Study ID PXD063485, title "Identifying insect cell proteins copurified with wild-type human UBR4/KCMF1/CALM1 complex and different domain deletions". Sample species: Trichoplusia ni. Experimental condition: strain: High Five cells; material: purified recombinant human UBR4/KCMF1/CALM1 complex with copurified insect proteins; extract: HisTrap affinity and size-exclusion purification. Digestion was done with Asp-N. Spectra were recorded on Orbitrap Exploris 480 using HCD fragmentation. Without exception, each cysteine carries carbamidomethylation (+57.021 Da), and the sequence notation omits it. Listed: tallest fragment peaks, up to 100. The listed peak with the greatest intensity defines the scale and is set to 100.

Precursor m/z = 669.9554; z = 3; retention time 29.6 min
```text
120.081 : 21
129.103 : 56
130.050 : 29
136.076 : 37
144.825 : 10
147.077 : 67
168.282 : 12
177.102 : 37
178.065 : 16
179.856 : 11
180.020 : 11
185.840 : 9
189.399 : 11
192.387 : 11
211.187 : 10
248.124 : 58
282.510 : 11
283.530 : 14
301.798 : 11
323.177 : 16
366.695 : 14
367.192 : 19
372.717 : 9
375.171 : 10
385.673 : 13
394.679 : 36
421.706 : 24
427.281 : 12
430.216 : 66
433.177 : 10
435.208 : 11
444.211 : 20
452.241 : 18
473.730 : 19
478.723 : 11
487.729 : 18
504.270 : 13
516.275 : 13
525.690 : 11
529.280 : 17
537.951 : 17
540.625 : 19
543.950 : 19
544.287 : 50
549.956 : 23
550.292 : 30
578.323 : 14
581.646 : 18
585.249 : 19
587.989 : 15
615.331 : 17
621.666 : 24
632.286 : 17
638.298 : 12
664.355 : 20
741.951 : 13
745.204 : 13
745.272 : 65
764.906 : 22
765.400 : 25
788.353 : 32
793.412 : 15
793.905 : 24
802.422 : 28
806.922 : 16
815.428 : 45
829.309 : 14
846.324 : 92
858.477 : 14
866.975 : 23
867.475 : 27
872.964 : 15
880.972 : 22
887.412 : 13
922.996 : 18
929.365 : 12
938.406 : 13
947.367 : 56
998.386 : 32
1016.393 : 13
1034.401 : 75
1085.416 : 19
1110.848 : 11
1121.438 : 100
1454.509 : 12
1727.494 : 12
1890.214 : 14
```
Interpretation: GFKHGTCVSSTTCRCYS
Certainty: 0.90
Intensity explained: 36%
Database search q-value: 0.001
From protein: Cobatoxin-like protein (LOC113507245, A9XXA5)
Position in protein: 70-86
Cleavage: one end was not made by the enzyme
Order taken from the database: G1-C7, R14-S17
Fragment annotation:
1121.438	y9
846.324	y6
1034.401	y8
745.272	y5
947.367	y7
136.076	imm. Y
177.102	a2
394.679	b7(2+)
788.353	b7
120.081	imm. F
444.211	b8(2+)
585.249	y4
487.729	b9(2+)
452.241	b4-H2O
632.286	b12(2+)
829.309	y6-NH3
385.673	b7-H2O(2+)
1016.393	y8-H2O
887.412	b8
929.365	y7-H2O
478.723	b9-H2O(2+)
435.208	b8-H2O(2+)